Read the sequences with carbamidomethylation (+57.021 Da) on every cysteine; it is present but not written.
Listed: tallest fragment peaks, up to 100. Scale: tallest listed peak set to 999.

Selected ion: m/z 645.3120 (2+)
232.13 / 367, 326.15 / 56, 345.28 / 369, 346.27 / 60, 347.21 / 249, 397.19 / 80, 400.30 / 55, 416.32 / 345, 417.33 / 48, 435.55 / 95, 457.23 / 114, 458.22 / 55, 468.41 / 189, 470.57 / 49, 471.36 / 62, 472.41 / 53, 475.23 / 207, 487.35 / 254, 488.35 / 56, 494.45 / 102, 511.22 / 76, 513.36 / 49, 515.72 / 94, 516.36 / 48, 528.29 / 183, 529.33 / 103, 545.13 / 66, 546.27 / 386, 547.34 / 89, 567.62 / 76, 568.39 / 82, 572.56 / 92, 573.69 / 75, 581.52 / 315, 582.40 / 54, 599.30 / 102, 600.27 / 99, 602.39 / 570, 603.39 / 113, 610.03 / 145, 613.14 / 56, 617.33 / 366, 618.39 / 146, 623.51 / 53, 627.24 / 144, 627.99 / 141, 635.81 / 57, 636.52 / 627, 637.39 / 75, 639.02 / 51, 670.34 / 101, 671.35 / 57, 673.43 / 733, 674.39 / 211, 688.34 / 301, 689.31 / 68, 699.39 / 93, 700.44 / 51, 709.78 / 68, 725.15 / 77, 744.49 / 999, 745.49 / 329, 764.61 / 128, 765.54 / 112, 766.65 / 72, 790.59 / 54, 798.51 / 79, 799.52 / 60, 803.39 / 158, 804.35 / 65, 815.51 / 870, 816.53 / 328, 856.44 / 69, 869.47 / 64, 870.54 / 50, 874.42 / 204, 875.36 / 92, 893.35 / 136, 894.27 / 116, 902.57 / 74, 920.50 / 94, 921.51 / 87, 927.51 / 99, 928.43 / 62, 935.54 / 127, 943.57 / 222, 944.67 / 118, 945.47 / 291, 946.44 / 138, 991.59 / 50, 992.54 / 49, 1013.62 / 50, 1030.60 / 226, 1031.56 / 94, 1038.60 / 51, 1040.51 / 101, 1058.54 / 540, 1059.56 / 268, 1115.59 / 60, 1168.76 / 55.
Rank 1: GAMSQAAADAALGR (confident)
Monoisotopic mass: 1288.6194 Da | Precursor error: -7.7 ppm | Intensity explained: 73% | Bonds covered: 12 of 13 | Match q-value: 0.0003 | Protein: Uncharacterized protein (CHLRE_16g695050v5, A0A2K3CS97) | Position in protein: 364-377 | Residues whose order the peaks leave open: G1-A2
Peak assignments: y3 = 345.28, y4 = 416.32, y5 = 487.35, y6 = 602.39, y7 = 673.43, y8 = 744.49, y9 = 815.51, y10 = 943.57, y11 = 1030.60, y12^2+ = 581.52, b4 = 347.21, b5 = 475.23, b6 = 546.27, b7 = 617.33, b8 = 688.34, b9 = 803.39, b10 = 874.42, b11 = 945.47, b12 = 1058.54, b13 = 1115.59, y9-NH3 = 798.51, y11-NH3 = 1013.62, b5-H2O = 457.23, b6-H2O = 528.29, b7-H2O = 599.30, b8-H2O = 670.34, b10-H2O = 856.44, b11-H2O = 927.51, b12-H2O = 1040.51, a3 or y2 = 232.13, prec-H2O^2+ = 636.52, y4 isotope = 417.33, y5 isotope = 488.35, b6 isotope = 547.34, y6 isotope = 603.39, b7 isotope = 618.39, y7 isotope = 674.39, b8 isotope = 689.31, y8 isotope = 745.49, b9 isotope = 804.35, y9 isotope = 816.53, b10 isotope = 875.36, y10 isotope = 944.67, b11 isotope = 946.44, y11 isotope = 1031.56, b12 isotope = 1059.56

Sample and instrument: Taxonomy: Chlamydomonas reinhardtii. Recorded for this sample: run type: fraction series; strain: UTEX 2337 (cell wall-less); material: whole cells; extract: nuclear extract (CelLytic PN kit); method: size exclusion fractionation (BioSep-SEC-s4000), Orbitrap Fusion; fraction: 34. enzyme=trypsin. MS2 resolution: low (0.5 m/z tolerance).